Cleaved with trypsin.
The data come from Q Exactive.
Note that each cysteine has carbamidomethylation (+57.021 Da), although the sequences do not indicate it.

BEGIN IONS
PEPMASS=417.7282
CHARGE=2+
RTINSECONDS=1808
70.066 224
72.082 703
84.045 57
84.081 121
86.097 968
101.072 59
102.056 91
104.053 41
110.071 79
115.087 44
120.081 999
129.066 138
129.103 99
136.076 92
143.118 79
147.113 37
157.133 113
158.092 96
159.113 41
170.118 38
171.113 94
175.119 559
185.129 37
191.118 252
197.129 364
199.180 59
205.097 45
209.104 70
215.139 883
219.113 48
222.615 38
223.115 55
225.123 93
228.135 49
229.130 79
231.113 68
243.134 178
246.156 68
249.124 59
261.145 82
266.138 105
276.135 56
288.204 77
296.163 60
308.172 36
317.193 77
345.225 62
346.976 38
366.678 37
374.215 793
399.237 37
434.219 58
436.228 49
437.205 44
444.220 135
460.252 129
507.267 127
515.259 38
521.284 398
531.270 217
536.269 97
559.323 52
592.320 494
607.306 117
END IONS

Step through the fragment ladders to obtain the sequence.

The neutral mass calculated from the precursor m/z 417.7282 and charge 2+ is 833.442 Da.

Starting from water plus a proton (19.018), the y series reads from the C-terminus:
y1 175.119: +156.101 = R
y2 246.156: +71.037 = A
y3 317.193: +71.037 = A
y4 374.215: +57.022 = G
y5 521.284: +147.069 = F
y6 592.320: +71.036 = A
Last y -> MH+ (whole peptide): 242.13 = a gap consistent with E + L/I, or K + N

Putting the steps together: [gap 242.13]AFGAAR. This is not a full sequence.

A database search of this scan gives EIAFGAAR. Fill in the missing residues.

EI weighs 242.127, for the gap of 242.13.
The whole peptide comes to 833.440 Da, against 833.442 measured.

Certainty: 99%
Peak identities: [(120.081, "imm. F"), (86.097, "imm. L/I"), (215.139, "a2"), (374.215, "y4"), (175.119, "y1"), (592.320, "y6"), (521.284, "y5"), (191.118, "internal AF-CO"), (243.134, "b2"), (129.066, "internal GA"), (157.133, "internal IA-CO"), (158.092, "y1-NH3"), (225.123, "b2-H2O"), (102.056, "a1"), (261.145, "y5(2+)"), (229.130, "y2-NH3"), (317.193, "y3"), (246.156, "y2"), (296.163, "b3-H2O"), (101.072, "internal GA-CO"), (84.045, "imm. E-H2O"), (276.135, "internal AFG"), (219.113, "internal AF"), (205.097, "internal FG"), (185.129, "internal IA")]
Likely interfering peptide: AHVQALVPCVR (3+, m/z 417.23): b2 209.104, b3 308.172, y3 434.219, b4 436.228, b5 507.267, y4 531.270